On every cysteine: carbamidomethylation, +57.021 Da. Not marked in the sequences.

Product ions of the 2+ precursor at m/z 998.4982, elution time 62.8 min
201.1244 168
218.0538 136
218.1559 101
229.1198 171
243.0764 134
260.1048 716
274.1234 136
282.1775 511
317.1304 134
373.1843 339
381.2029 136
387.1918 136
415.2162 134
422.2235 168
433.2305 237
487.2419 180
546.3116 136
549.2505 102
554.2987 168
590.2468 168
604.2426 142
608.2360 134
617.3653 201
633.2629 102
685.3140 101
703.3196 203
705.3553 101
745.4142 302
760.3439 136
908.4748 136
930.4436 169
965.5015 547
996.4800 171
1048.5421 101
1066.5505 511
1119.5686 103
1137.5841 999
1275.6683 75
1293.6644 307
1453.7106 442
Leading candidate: VCLLGCGVATGYGAALNTAK, probability 99%
PTMs: only the fixed ones | Formula: C85H142N24O27S2 | Theoretical neutral mass: 1994.9918 Da | Precursor error: -5.0 ppm | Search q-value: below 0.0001 | Organism: Oncorhynchus mykiss | Observed mass: 1994.982 Da | Order taken from the database: V1-C2, L4-G5, G13-A14, N17-K20
Assigned peaks:
1137.5841 → y(12)+
260.1048 → b(2)+
965.5015 → y(10)+
1066.5505 → y(11)+
1453.7106 → y(15)+
373.1843 → b(3)+
1293.6644 → y(14)+
745.4142 → y(8)+
433.2305 → y(4)+
703.3196 → b(6)+
617.3653 → y(6)+
930.4436 → b(9)+
201.1244 → y(2)-NH3+
908.4748 → y(9)+
546.3116 → y(5)+
760.3439 → b(7)+
1119.5686 → y(12)-H2O+
685.3140 → b(6)-H2O+
1048.5421 → y(11)-H2O+
1275.6683 → y(14)-H2O+

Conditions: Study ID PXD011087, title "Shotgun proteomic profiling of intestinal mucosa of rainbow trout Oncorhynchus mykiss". This sample is of Oncorhynchus mykiss origin. Conditions of this sample: material: posterior intestinal mucosa; treatment: mock exposure (sterile tryptic soya broth); time: 3 days post exposure; extract: FASP tryptic digest. Digestion protease: trypsin. Mass spectrometer used: TripleTOF 5600.